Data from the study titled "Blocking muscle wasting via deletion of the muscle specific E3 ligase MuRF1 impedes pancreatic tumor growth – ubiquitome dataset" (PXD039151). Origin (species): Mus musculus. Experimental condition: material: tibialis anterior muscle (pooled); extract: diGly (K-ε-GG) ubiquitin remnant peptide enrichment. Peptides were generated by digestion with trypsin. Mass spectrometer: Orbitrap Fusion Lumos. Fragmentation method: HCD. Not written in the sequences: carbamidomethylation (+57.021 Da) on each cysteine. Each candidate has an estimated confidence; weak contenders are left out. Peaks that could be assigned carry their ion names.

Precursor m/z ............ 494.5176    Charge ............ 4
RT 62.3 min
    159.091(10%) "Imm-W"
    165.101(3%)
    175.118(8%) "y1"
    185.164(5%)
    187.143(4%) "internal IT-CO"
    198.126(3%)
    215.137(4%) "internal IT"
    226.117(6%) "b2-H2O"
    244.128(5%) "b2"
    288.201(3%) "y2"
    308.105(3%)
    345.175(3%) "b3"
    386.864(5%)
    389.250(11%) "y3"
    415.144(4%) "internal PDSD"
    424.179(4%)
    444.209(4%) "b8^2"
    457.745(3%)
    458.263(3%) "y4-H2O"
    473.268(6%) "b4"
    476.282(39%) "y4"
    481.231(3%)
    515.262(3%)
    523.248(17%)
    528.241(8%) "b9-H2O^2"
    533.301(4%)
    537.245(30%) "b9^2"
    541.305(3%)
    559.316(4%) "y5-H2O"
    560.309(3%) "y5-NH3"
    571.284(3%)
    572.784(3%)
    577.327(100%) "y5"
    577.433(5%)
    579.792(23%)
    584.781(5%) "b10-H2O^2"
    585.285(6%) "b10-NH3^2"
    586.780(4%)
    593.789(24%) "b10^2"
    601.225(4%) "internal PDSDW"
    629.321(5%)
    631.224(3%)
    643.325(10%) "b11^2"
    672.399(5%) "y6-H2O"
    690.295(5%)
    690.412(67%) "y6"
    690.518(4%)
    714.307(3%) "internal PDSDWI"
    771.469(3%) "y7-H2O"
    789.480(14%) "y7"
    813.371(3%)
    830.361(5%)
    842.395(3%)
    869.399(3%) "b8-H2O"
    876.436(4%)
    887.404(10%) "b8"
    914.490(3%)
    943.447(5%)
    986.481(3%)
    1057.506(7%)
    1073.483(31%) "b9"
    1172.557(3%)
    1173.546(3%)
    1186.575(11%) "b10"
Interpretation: DKTKPDSDWIVITSTLR
Chance of being right: 99%
Mods: none | Elemental formula: C87H143N23O29 | Calculated mass: 1974.0422 Da | Matched intensity: 75% | Backbone bonds with an ion: 12 of 16 | From protein: Titin (Ttn, A2ASS6) | Taxon: Mus musculus | Neutral mass: 1974.041 Da | Order not fixed by the main ion series: D1-K2, P5-D8